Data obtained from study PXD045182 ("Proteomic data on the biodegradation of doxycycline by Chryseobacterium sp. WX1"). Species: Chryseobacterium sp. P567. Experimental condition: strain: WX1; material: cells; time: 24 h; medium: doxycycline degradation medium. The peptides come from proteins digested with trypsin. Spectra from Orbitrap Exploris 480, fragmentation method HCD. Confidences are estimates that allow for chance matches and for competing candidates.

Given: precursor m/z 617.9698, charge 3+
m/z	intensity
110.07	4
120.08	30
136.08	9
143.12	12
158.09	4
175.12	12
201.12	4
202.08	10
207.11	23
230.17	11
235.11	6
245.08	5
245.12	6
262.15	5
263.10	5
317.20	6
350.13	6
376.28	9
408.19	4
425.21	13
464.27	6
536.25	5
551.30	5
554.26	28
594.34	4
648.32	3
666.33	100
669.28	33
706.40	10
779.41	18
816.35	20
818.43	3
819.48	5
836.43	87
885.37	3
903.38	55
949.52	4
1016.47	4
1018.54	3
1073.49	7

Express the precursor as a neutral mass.
1850.888 Da = 3 × (m/z − 1.00728).

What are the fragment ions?
175.12 (y1) | 262.15 (y2) | 425.21 (y3) | 554.26 (y4) | 669.28 (y5) | 816.35 (y6) | 903.38 (y7) | 1016.47 (y8) | 1073.49 (y9) | 317.20 (b1) | 464.27 (b2) | 551.30 (b3) | 666.33 (b4) | 779.41 (b5) | 836.43 (b6) | 949.52 (b7) | 158.09 (y1-NH3) | 245.12 (y2-NH3) | 408.19 (y3-NH3) | 536.25 (y4-H2O) | 885.37 (y7-H2O) | 648.32 (b4-H2O) | 1018.54 (b8-H2O) | 201.12 (IS internal) | 207.11 (FS-CO internal) | 235.11 (FS internal) | 245.08 (DE internal) | 263.10 (FD internal) | 350.13 (FSD internal) | 120.08 (imm(F)) | 136.08 (imm(Y)) | 230.17 (whole tag)

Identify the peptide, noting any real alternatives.
(+229.16)-SFSDLGISFDEYSR - firm, 99%

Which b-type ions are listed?
b1, b2, b3, b4, b5, b6 and b7.

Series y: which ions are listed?
y1, y2, y3, y4, y5, y6, y7, y8 and y9.

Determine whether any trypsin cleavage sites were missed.
Zero missed sites.

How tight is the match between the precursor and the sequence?
From the calculated m/z, 617.9703, an error of -0.7 ppm follows.